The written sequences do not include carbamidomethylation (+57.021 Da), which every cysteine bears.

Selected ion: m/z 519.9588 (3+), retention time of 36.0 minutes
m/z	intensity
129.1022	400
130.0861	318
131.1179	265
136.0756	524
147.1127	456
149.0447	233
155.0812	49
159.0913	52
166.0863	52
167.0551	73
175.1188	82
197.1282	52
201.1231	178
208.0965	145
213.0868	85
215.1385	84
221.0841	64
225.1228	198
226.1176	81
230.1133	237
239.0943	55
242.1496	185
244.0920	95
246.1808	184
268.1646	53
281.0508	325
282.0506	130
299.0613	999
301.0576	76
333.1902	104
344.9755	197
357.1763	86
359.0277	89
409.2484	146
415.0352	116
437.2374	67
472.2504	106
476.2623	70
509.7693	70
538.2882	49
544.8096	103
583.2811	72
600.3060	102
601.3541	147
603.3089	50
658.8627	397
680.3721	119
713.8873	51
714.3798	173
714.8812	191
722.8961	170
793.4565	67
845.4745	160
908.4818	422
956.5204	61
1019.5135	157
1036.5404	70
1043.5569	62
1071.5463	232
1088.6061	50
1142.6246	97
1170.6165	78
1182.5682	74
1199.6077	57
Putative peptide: IQDISRPPLEYVK
P(correct): 99%
Elemental formula: C71H116N18O21
Share of listed intensity explained: 43%
From protein: Sulfotransferase 1A2 (SULT1A2, P50226)
Location: 4-16
Order taken from the database: S5-R6, P7-L9
Annotation:
ion	m/z
y1-H2O	129.10
y1-NH3	130.09
Y immonium	136.08
y1	147.11
b2-NH3	225.12
b2	242.15
y2	246.18
b3	357.18
y3	409.25
int. PPLE	437.24
int. DISR	472.25
y4	538.29
y9^2	544.81
int. PPLEY	600.31
y10^2	601.35
y11^2	658.86
y12-H2O^2	713.89
y12-NH3^2	714.38
y12-NH3^2 M+1	714.88
y12^2	722.90
y7	845.47
y9	1088.61

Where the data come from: The sample comes from Homo sapiens. Tandem mass spectra were obtained by HCD.